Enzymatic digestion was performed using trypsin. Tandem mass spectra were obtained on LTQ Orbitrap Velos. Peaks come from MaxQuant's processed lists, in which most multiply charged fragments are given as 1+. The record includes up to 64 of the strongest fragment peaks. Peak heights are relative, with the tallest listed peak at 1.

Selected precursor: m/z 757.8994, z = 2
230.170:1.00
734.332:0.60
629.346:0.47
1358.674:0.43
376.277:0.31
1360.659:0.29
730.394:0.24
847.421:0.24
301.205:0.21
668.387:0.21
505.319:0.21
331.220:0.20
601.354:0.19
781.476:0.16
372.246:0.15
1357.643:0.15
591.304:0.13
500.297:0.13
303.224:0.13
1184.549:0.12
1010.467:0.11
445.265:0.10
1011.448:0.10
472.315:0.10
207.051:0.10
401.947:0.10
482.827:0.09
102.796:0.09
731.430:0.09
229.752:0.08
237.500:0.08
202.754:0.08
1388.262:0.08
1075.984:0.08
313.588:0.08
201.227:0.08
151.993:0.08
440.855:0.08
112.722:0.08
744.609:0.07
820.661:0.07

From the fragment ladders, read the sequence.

The 2+ precursor ion, m/z 757.8994, has neutral mass 1513.784 Da.

With water plus a proton (19.018) as the starting point, the y ladder from the C-terminus reads:
y1 376.277: +357.259 = K(+229.16)
y2 505.319: +129.042 = E
y3 668.387: +163.068 = Y
y4 781.476: +113.089 = L/I
Subtracting the last y ion from MH+: 733.32 = a gap that this step does not resolve

Start at 1.007 (a proton) and follow the b series from the N-terminus:
b1 331.220: +330.213 = T with the terminal +229.16
b2 445.265: +114.045 = N
b4 734.332: +289.067 = a gap that fits C(+71.04) + D (order open)
b5 847.421: +113.089 = L/I
b6 1010.467: +163.046 = Y
Taking water and the last b ion from MH+ leaves 486.31 = a gap that fits E + K(+229.16) (order open)

These singly charged ions give only part of the sequence: (+229.16)-TN<gap 289.067>LYEK(+229.16). L = Leu or Ile.

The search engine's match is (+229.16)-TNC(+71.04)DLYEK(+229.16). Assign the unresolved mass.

289.067 = C(+71.04)D (calculated 289.073)
Whole peptide: calculated 1513.785 Da, measured 1513.784.

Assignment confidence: 99%
Interpreted peaks: 230.170 is intact tag, 303.224 is a1+, 331.220 is b1+, 376.277 is y1+, 445.265 is b2+, 505.319 is y2+, 591.304 is a3+, 668.387 is y3+, 734.332 is b4+, 781.476 is y4+, 847.421 is b5+, 1010.467 is b6+